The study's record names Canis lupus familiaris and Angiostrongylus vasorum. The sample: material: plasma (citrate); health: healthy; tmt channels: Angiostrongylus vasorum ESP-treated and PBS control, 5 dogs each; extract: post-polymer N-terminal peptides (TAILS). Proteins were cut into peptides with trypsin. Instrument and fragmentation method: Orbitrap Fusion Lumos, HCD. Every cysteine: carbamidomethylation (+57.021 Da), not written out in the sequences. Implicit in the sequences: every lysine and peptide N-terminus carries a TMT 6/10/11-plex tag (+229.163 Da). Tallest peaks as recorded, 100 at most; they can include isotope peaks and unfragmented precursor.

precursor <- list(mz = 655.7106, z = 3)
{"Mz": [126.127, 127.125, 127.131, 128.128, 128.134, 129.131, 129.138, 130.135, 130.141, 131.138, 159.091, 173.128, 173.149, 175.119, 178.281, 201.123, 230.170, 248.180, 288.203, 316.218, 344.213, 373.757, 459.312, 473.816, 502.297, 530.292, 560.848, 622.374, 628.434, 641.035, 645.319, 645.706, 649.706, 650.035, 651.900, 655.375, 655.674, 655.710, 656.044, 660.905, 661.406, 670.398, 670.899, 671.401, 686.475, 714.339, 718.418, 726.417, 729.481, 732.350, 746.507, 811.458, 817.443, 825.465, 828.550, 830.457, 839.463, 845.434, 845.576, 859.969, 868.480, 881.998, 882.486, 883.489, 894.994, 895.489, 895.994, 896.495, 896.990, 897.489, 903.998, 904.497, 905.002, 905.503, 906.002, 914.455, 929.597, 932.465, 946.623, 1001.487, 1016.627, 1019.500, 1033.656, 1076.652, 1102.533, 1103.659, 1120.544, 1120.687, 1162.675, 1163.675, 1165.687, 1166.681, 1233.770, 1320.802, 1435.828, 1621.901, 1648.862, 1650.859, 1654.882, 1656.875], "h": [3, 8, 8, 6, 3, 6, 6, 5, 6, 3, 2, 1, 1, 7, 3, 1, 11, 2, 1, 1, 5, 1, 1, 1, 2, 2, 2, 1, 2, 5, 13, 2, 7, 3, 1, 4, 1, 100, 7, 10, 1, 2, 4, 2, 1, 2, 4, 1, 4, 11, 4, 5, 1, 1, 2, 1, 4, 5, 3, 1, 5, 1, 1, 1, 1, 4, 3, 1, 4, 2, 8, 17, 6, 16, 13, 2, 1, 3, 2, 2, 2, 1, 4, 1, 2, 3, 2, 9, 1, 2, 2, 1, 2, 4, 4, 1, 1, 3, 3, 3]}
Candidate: NWDSLSSTVTKLR
ID confidence: confident
PTMs: only the fixed ones; Elemental formula: C81[13C]8H147N21[15N]2O26; Theoretical neutral mass: 1964.1097 Da; Mass error: +0.2 ppm; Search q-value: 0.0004; Precursor neutral mass: 1964.110 Da; Cleavage: one end was not made by the enzyme; Order taken from the database: T10-K11
Ions assigned:
mz,ion
126.13,tag reporter
127.13,tag reporter
127.13,tag reporter
128.13,tag reporter
128.13,tag reporter
129.13,tag reporter
129.14,tag reporter
130.14,tag reporter
130.14,tag reporter
131.14,tag reporter
159.09,imm(W)
173.13,SL-CO internal
175.12,y1+
201.12,SL internal
230.17,cleaved tag
288.20,y2+
316.22,a1+
344.21,b1+
373.76,y4++
459.31,TK internal
473.82,y6++
502.30,a2+
530.29,b2+
560.85,y8++
628.43,y3-NH3+
645.32,b3+
649.71,parent-H2O+++
650.04,parent-H2O+++ M+1
651.90,y10-H2O++
655.71,parent+++
656.04,parent+++ M+1
660.91,y10++
661.41,y10++ M+1
714.34,b4-H2O+
718.42,y11++
729.48,y4-NH3+
732.35,b4+
746.51,y4+
811.46,y12++
817.44,a5+
828.55,y5-NH3+
830.46,b11-H2O++
839.46,b11++
845.43,b5+
845.58,y5+
914.46,b6-H2O+
929.60,y6-NH3+
932.47,b6+
946.62,y6+
1001.49,b7-H2O+
1016.63,y7-NH3+
1019.50,b7+
1033.66,y7+
1102.53,b8-H2O+
1103.66,y8-NH3+
1120.54,b8+
1120.69,y8+
1233.77,y9+
1320.80,y10+
1435.83,y11+
1621.90,y12+